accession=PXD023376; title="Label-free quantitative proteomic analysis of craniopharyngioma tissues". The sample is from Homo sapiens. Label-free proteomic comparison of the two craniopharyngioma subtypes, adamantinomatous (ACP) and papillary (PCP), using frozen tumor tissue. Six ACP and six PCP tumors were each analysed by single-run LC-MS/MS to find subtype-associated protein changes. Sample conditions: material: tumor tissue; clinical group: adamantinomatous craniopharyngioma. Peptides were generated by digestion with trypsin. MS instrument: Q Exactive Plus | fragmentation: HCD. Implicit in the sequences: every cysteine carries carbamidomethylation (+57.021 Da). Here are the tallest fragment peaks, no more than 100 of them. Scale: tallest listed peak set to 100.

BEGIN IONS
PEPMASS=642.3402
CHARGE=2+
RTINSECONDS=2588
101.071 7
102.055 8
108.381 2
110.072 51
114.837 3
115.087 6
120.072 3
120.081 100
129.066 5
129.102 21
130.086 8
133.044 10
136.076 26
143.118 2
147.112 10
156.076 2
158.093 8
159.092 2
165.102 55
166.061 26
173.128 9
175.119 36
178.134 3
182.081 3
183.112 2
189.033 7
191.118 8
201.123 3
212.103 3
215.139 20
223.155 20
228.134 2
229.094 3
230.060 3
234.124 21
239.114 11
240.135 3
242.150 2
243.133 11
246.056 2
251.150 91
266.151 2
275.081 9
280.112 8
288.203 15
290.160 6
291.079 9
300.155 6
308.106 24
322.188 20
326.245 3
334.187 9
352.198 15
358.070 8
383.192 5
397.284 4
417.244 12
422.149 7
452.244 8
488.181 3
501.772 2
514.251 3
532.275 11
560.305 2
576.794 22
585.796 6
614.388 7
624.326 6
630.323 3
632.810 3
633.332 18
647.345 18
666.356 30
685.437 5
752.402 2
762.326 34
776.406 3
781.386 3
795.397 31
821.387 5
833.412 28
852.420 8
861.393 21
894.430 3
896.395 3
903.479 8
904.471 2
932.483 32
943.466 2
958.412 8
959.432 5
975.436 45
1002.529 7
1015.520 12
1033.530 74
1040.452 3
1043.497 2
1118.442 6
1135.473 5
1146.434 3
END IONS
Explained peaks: 120.081 = imm(F), 251.150 = b2, 1033.530 = y9, 110.072 = imm(H), 175.119 = y1, 932.483 = y8, 833.412 = y7, 576.794 = y10-H2O++, 223.155 = a2, 322.188 = y2, 647.345 = y5, 633.332 = parent-H2O++, 352.198 = b3, 1015.520 = y9-H2O, 239.114 = int HT, 173.128 = int TV-CO, 334.187 = b3-H2O, 158.093 = y1-NH3, 102.055 = imm(E), 585.796 = y10++, 383.192 = int VGEP, 630.323 = y5-NH3, 201.123 = int TV, 183.112 = int TV-H2O
Leading candidate: LHTVGEPVEFR
Probability correct: 99%
Modifications: none; Molecular formula: C58H90N16O17; Calculated monoisotopic mass: 1282.6670 Da; Error: -0.9 ppm; Share of listed intensity explained: 47%; Bond coverage: 7 of 10; Source protein: Immunoglobulin superfamily member 3 (IGSF3, O75054); Residues: 291-301; Measured neutral mass: 1282.666 Da; Order not fixed by the main ion series: G5-E6, P7-E9
Looks chimeric with: FCNVDDDELR/2 at m/z 641.77, with 288.203 = y2, 308.106 = b2, 417.244 = y3, 422.149 = b3, 532.275 = y4, 762.326 = y6, 861.393 = y7, 975.436 = y8, 1135.473 = y9